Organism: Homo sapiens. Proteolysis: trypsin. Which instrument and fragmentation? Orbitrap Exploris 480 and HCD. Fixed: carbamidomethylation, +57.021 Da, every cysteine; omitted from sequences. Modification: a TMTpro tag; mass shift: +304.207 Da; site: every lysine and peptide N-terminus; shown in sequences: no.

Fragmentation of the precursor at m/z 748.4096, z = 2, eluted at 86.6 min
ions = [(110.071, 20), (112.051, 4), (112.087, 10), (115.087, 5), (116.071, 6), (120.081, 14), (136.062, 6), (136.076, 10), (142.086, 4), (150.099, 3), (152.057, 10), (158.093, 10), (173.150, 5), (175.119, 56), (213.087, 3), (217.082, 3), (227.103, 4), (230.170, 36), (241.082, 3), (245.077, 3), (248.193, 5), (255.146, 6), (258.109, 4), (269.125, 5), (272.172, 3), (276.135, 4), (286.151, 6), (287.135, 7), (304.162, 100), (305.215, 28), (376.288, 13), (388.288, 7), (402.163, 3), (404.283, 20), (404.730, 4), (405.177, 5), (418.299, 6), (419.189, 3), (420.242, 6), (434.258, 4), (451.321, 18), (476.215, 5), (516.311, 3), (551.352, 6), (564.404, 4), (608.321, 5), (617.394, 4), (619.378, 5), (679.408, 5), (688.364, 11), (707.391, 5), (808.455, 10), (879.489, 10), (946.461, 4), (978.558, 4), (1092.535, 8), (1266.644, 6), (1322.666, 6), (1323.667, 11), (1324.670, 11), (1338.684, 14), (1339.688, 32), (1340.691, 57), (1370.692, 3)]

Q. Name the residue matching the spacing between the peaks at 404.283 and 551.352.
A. Observed difference: 147.069. Matching residue: phenylalanine (F). Residue mass: 147.068.

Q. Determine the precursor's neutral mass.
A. 1494.805 Da, obtained as 2 × (m/z − 1.00728).

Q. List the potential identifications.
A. VFQEAVVDER (almost certain)

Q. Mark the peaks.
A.
m/z 304.16: y2
m/z 175.12: y1
m/z 305.22: cleaved tag
m/z 404.28: b1
m/z 120.08: imm(F)
m/z 376.29: a1
m/z 688.36: y6
m/z 158.09: y1-NH3
m/z 879.49: b5
m/z 808.46: b4
m/z 112.09: imm(R-NH3)
m/z 1092.54: y9
m/z 287.14: y2-NH3
m/z 551.35: b2
m/z 286.15: y2-H2O
m/z 476.22: internal FQEA
m/z 405.18: internal FQE
m/z 679.41: b3
m/z 276.14: internal FQ
m/z 258.11: internal QE
m/z 978.56: b6
m/z 419.19: y3
m/z 217.08: internal DE-CO
m/z 402.16: y3-NH3
m/z 245.08: internal DE

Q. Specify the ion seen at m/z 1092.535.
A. Assignment for m/z 1092.535: y9, i.e. the last 9 residues (FQEAVVDER), charge 1+.

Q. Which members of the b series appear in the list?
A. b1, b2, b3, b4, b5 and b6.

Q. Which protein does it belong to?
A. Nonsense-mediated mRNA decay factor SMG7 (SMG7, Q92540), residues 377 to 386.

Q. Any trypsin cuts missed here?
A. Count: 0.